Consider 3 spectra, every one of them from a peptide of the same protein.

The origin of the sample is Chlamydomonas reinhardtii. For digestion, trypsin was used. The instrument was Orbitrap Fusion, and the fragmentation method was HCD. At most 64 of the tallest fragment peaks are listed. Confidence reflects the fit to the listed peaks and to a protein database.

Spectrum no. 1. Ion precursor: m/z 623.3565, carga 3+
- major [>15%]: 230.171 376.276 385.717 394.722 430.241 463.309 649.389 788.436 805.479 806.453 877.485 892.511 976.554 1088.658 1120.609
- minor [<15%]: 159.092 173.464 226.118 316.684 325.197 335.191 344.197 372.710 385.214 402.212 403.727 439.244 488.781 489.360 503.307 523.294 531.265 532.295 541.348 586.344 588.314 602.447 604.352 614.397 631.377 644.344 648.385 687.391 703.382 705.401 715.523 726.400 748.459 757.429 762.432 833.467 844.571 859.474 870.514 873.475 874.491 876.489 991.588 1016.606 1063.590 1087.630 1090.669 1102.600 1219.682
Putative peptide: (+229.16)-TATTTTAVSGVWSK(+229.16) (99%)
Identified fragments:
159.092 immonium W
230.171 tag ion
316.684 y3-NH3++
325.197 y3++
376.276 y1+
463.309 y2+
503.307 b3+
523.294 y8-NH3++
586.344 b4-H2O+
604.352 b4+
631.377 y3-H2O+
649.389 y3+
687.391 b5-H2O+
705.401 b5+
748.459 y4+
788.436 b6-H2O+
805.479 y5+
806.453 b6+
859.474 b7-H2O+
877.485 b7+
892.511 y6+
976.554 b8+
991.588 y7+
1063.590 b9+
1102.600 b10-H2O+
1120.609 b10+
1219.682 b11+

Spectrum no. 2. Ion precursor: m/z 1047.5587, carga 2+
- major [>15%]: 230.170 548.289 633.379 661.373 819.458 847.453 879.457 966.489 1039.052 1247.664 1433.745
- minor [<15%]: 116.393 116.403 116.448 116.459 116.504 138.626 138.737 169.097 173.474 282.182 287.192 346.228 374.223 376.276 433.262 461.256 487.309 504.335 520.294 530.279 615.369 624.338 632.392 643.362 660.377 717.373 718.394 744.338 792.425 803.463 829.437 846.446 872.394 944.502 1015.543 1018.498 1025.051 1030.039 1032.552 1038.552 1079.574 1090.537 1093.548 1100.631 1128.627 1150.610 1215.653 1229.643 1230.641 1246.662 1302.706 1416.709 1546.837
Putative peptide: (+229.16)-GSSSLWPALSSC(+57.02)QQK(+229.16) (99%)
Identified fragments:
169.097 internal PA
230.170 tag ion
282.182 internal PAL
287.192 b1+
346.228 a2+
374.223 b2+
376.276 y1+
433.262 a3+
461.256 b3+
487.309 y2-NH3+
504.335 y2+
520.294 a4+
530.279 b4-H2O+
548.289 b4+
615.369 y3-NH3+
624.338 y9++
632.392 y3+
633.379 a5+
643.362 b5-H2O+
661.373 b5+
717.373 y10++
792.425 y4+
819.458 a6+
829.437 b6-H2O+
847.453 b6+
879.457 y5+
944.502 b7+
966.489 y6+
1015.543 b8+
1038.552 precursor-H2O++
1039.052 precursor-NH3++
1079.574 y7+
1100.631 a9+
1128.627 b9+
1150.610 y8+
1215.653 b10+
1229.643 y9-H2O+
1230.641 y9-NH3+
1247.664 y9+
1416.709 y10-NH3+
1433.745 y10+
1546.837 y11+

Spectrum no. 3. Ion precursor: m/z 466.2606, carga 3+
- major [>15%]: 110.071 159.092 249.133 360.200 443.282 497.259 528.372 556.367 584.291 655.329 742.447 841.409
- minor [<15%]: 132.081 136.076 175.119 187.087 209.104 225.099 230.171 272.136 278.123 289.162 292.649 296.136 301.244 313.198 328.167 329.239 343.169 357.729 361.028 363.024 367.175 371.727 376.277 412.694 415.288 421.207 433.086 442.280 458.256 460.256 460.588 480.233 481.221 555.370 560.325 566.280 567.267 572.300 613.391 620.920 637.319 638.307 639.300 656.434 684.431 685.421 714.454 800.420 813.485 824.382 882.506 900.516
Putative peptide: (+229.16)-VNIWASHANR (99%)
Identified fragments:
110.071 immonium H
159.092 immonium W
175.119 y1+
209.104 internal HA
225.099 internal SH
230.171 tag ion
249.133 y4++
272.136 y2-NH3+
278.123 internal ASH-H2O
289.162 y2+
292.649 y5++
296.136 internal ASH
301.244 a1+
328.167 y6++
329.239 b1+
343.169 y3-NH3+
360.200 y3+
367.175 internal ASHA
412.694 y7-NH3++
415.288 a2+
421.207 y7++
443.282 b2+
460.256 precursor-H2O+++
460.588 precursor-NH3+++
480.233 y4-NH3+
497.259 y4+
528.372 a3+
556.367 b3+
566.280 y5-H2O+
567.267 y5-NH3+
584.291 y5+
637.319 y6-H2O+
638.307 y6-NH3+
655.329 y6+
714.454 a4+
742.447 b4+
813.485 b5+
824.382 y7-NH3+
841.409 y7+
882.506 b6-H2O+
900.516 b6+

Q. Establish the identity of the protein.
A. Pherophorin domain-containing protein (CHLRE_09g396100v5, A0A2K3DD77).

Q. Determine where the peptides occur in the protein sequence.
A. GSSSLWPALSSCQQK (18-32), VNIWASHANR (76-85), TATTTTAVSGVWSK (95-108).

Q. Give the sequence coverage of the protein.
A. In residues: 39 of 175, or 22%.